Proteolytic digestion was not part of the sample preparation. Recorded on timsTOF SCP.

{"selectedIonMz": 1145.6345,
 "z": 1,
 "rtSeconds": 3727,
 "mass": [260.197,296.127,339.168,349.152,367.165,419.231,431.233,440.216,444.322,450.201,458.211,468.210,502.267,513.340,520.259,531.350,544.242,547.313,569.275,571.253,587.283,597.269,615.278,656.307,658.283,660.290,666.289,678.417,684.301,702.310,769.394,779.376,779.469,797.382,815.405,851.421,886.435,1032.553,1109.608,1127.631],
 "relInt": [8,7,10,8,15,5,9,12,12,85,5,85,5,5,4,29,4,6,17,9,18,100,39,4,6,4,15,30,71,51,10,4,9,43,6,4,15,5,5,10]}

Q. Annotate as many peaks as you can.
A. {"260.197": "y2", "444.322": "y4", "531.350": "y5", "678.417": "y6", "779.469": "y7", "296.127": "b3", "367.165": "b4", "468.210": "b5", "615.278": "b6", "702.310": "b7", "815.405": "b8", "886.435": "b9", "513.340": "y5-H2O", "450.201": "b5-H2O", "597.269": "b6-H2O", "684.301": "b7-H2O", "797.382": "b8-H2O", "339.168": "a4", "440.216": "a5", "587.283": "a6", "1127.631": "parent-H2O", "419.231": "FSLA internal"}

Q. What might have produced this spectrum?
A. [Gln->pyro-Glu]-QPSATFSLAKL - 0.99